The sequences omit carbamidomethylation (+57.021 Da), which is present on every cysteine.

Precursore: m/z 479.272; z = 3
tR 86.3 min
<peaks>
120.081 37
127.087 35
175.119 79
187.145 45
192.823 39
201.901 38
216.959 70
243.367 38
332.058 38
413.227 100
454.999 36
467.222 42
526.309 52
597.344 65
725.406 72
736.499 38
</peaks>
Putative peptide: QNELLLQALTHR (very likely, 90%)
Protein match: Ribonuclease 3 (rnc, B4F047) | Residues the ladder does not order: Q1-L6, T10-H11
Fragment assignments: 175.119 y1, 413.227 y3, 526.309 y4, 597.344 y5, 725.406 y6, 467.222 b4-18

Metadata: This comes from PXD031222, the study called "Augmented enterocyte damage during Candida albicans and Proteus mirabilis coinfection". Organisms in this study: Candida albicans and Proteus mirabilis HI4320. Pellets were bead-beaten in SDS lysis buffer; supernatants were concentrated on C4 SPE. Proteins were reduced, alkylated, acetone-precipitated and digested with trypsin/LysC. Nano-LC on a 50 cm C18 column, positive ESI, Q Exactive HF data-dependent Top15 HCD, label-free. Experimental condition: strain: HI4320; medium: KBM cell culture medium; treatment: none (unconditioned medium); time: 5 h. The digesting enzyme was trypsin. The experiment used Q Exactive HF as its mass spectrometer.